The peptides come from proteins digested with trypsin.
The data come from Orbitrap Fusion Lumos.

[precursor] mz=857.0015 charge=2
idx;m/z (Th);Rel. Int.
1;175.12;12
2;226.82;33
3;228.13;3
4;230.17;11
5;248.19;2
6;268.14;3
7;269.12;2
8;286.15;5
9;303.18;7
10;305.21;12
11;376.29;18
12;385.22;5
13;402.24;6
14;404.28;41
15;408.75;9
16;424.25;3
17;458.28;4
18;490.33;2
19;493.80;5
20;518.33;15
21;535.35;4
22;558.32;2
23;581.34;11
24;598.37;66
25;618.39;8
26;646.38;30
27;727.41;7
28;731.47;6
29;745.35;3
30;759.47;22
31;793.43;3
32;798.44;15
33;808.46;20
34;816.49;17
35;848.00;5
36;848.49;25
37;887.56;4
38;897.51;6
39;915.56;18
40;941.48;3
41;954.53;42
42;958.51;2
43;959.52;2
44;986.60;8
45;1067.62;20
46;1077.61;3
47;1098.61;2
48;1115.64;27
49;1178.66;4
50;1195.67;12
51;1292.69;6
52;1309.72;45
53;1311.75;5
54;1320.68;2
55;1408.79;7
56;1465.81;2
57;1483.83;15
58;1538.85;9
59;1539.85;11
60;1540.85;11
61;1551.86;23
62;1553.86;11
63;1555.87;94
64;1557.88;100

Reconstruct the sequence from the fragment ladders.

The 2+ precursor ion, m/z 857.0015, has neutral mass 1711.988 Da.

Beginning at water plus a proton (19.018), read the y ions from the C-terminus:
y1 175.12: +156.10 = R
y2 303.18: +128.06 = Q
y3 402.24: +99.06 = V
y5 598.37: +196.13 = a gap consistent with P + V
y6 727.41: +129.04 = E
y7 798.44: +71.03 = A
y8 897.51: +99.07 = V
y9 954.53: +57.02 = G
y10 1067.62: +113.09 = L/I
y11 1195.67: +128.05 = Q
y12 1309.72: +114.05 = N
Subtracting the last y ion from MH+: 403.28 = V with the terminal +304.21

The b ions, taken from the N-terminus, build up from a proton (1.007):
b1 404.28: +403.27 = V with the terminal +304.21
b2 518.33: +114.05 = N
b3 646.38: +128.05 = Q
b4 759.47: +113.09 = L/I
b5 816.49: +57.02 = G
b6 915.56: +99.07 = V
b7 986.60: +71.04 = A
b8 1115.64: +129.04 = E
b10 1311.75: +196.11 = a gap consistent with P + V
The last b ion falls 383.24 short of MH+ minus water, which corresponds to a gap of unknown composition

Combined: [TMTpro]-VNQLGVAE<gap 196.11>VQR. These steps give only the mass of each gap. Mass does not tell L from I, so L stands for either.

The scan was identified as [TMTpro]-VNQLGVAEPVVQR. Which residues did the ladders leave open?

The gap of 196.11 is PV, calculated 196.121.
Its calculated mass is 1711.991 Da, and the precursor gives 1711.988.

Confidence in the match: 99%
What each peak is: [(175.12, "y1"), (228.13, "internal VQ"), (286.15, "y2-NH3"), (303.18, "y2"), (305.21, "whole tag"), (376.29, "a1"), (385.22, "y3-NH3"), (402.24, "y3"), (404.28, "b1"), (424.25, "internal PVVQ"), (490.33, "a2"), (518.33, "b2"), (581.34, "y5-NH3"), (598.37, "y5"), (618.39, "a3"), (646.38, "b3"), (727.41, "y6"), (731.47, "a4"), (759.47, "b4"), (798.44, "y7"), (816.49, "b5"), (848.00, "prec-H2O++"), (848.49, "prec-NH3++"), (887.56, "a6"), (897.51, "y8"), (915.56, "b6"), (954.53, "y9"), (986.60, "b7"), (1067.62, "y10"), (1098.61, "b8-NH3"), (1115.64, "b8"), (1178.66, "y11-NH3"), (1195.67, "y11"), (1292.69, "y12-NH3"), (1309.72, "y12"), (1311.75, "b10")]